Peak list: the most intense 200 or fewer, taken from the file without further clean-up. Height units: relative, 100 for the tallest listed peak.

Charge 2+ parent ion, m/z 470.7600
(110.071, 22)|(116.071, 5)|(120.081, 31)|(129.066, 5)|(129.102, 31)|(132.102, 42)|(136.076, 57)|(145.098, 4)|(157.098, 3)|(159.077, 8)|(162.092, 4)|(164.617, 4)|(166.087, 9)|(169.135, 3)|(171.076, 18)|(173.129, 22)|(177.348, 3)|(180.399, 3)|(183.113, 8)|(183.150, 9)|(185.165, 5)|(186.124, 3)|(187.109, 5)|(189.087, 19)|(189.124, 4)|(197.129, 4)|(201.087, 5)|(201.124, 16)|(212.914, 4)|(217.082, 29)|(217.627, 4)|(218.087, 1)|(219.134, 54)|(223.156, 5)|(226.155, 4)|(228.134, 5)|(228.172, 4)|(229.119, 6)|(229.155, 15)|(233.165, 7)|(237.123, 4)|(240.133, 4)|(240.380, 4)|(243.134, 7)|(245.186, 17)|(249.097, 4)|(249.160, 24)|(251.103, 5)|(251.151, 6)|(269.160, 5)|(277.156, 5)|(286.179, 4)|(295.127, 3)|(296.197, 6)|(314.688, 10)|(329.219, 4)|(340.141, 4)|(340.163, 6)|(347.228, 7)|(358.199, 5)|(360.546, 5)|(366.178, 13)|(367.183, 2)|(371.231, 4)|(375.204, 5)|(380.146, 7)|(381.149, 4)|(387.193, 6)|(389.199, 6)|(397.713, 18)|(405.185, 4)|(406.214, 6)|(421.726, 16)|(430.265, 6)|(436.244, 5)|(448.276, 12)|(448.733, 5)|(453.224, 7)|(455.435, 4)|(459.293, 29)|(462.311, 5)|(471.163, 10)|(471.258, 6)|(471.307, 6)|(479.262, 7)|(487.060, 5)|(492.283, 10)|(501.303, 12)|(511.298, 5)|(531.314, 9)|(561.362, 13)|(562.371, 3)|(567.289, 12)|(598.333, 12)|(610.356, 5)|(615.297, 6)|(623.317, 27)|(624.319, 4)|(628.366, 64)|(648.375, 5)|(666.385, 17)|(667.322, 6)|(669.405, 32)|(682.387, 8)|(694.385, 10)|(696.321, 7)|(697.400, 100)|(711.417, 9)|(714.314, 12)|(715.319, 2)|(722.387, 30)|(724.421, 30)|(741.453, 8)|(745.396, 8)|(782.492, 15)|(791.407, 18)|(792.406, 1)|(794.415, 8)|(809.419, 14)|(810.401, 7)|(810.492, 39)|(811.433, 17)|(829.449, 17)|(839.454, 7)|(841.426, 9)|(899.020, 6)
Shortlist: {"VEHISGVSL": "almost certain"}
Modifications: none; Monoisotopic mass: 939.5025 Da; Share of listed intensity explained: 19%; Bond coverage: 6 of 8; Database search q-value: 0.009; Taxon: Homo sapiens
Labelled peaks: {"132.10": "y1 +L", "219.13": "y2 +S", "229.12": "b2 +VE", "366.18": "b3 +H", "479.26": "b4 +I", "240.13": "b4^2", "623.32": "b6 +SG", "722.39": "b7 +V", "809.42": "b8 +S", "694.39": "y7-H2O", "791.41": "b8-H2O", "201.12": "a2", "110.07": "immonium H", "367.18": "b3 isotope", "624.32": "b6 isotope", "792.41": "b8-H2O isotope"}
Likely interfering peptide: TDYLTKSL, 2+, precursor 470.75. Ions: b2 217.08, y3 347.23, b3 380.15, y4 448.28, y5 561.36, y6 724.42, y7 839.45

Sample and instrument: The sample was sourced from Homo sapiens. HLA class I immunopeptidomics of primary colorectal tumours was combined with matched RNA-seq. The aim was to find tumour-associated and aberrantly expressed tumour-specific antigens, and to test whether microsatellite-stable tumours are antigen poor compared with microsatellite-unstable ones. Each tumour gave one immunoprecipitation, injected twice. Conditions of this sample: material: primary tumor tissue (large intestine); clinical group: colorectal adenocarcinoma; extract: HLA class I peptides (W6/32 immunoprecipitation). Note that the peptides were measured with no protease digestion. The peptides were measured on Orbitrap Ascend.